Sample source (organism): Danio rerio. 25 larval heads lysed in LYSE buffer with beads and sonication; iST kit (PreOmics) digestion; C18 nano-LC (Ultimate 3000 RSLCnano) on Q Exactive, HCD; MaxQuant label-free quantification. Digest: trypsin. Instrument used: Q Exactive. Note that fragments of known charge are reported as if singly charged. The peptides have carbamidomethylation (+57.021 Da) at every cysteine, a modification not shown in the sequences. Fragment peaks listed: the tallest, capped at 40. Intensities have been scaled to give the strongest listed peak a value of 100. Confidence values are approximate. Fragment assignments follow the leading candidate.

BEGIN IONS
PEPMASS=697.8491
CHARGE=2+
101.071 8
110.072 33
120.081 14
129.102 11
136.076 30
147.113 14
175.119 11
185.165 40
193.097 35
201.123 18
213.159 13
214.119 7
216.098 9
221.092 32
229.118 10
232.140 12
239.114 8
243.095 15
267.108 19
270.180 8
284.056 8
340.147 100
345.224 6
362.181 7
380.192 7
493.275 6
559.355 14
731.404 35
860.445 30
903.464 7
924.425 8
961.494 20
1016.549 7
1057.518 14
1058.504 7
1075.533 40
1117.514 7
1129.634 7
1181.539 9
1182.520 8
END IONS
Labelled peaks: 175.119 is y1+ | 232.140 is y2+ | 345.224 is y3+ | 559.355 is y5+ | 731.404 is y7+ | 860.445 is y8+ | 961.494 is y9+ | 1075.533 is y10+ | 221.092 is b2+ | 1057.518 is y10-H2O+ | 1058.504 is y10-NH3+ | 193.097 is a2+ | 214.119 is int. VN | 216.098 is int. NT | 136.076 is imm. Y
Top candidate: GYVNTEGDTLIGR, 0.99
Modifications: none
Molecular formula: C59H95N17O22
Error: -0.1 ppm
Bonds covered: 9 of 12
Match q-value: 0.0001
Measured neutral mass: 1393.684 Da
Residues whose order the peaks leave open: G1-Y2, G7-D8, T9-L10